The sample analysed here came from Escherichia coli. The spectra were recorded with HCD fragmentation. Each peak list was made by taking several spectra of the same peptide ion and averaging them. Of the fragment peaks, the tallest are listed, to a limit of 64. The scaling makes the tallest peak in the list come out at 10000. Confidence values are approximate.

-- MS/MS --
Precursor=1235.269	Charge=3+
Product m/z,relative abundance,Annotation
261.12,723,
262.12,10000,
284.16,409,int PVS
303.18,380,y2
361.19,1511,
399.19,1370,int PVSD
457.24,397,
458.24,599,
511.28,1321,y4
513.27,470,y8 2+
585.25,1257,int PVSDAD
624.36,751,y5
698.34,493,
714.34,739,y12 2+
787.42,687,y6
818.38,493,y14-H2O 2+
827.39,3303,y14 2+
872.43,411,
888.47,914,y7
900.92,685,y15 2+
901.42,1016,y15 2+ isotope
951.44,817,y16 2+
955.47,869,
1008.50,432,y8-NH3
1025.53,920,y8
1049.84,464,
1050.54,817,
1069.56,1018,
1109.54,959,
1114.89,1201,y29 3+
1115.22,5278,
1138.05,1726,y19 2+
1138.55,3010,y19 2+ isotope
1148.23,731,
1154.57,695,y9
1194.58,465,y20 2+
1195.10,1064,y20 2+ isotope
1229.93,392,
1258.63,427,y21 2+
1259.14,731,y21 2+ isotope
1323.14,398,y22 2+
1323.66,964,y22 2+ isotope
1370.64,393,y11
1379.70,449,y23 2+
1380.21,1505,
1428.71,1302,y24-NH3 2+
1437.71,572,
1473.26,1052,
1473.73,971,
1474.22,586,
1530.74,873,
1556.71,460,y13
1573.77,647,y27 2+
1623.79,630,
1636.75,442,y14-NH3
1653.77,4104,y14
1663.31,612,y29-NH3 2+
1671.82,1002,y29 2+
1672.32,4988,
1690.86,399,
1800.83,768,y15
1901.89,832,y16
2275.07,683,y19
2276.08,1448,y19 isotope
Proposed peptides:
  FN[Deamidated]VPVSDADIEKLPYITFPEGSEEHTYLHAQR - 99%
Mods: deamidation on N2
Explained intensity: 52%
Species: Escherichia coli
Stretches of unproven order: F1-V3, P4-V5, S6-D9, P14-I16, S22-E23, H29-A30, Q31-R32